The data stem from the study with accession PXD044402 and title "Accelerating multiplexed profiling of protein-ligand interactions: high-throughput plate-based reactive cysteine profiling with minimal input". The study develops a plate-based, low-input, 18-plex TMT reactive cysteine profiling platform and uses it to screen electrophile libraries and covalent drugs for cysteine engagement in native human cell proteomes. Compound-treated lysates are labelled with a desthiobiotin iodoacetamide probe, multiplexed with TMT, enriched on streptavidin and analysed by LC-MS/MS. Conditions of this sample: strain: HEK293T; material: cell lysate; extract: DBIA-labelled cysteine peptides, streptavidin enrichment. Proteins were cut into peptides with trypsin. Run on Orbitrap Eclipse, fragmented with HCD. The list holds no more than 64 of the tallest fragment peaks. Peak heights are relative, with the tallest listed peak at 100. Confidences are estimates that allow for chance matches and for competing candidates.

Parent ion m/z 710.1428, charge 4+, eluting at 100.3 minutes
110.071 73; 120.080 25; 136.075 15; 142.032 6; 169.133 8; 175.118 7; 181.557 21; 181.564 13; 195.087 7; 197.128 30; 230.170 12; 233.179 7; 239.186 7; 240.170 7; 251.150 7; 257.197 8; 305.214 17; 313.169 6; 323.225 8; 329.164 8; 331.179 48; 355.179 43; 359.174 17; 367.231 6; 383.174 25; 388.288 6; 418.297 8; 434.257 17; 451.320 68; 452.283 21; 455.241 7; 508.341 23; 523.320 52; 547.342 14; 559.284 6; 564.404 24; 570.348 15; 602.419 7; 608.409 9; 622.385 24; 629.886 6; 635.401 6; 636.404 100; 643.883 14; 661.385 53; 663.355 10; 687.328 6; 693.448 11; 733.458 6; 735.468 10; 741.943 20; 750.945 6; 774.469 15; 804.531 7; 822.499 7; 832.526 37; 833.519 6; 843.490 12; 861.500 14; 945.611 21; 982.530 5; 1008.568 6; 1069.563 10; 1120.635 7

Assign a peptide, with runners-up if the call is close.
(tmtpro)-FALPVLHGFITMHSC(cam)SINGK(tmtpro)
Posterior probability: 99%

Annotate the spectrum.
110.071 immonium H | 120.080 immonium F | 169.133 int PV-28 | 195.087 int HG | 197.128 int PV | 251.150 int LH | 305.214 cleaved tag | 451.320 y1 | 452.283 b1 | 455.241 int LHGF | 508.341 y2 | 523.320 b2 | 570.348 b8^2 | 608.409 a3 | 622.385 y3 | 636.404 b3 | 643.883 b9^2 | 733.458 b4 | 735.468 y4 | 741.943 b11-18^2 | 750.945 b11^2 | 804.531 a5 | 822.499 y5 | 832.526 b5 | 945.611 b6 | 982.530 y6 | 1069.563 y7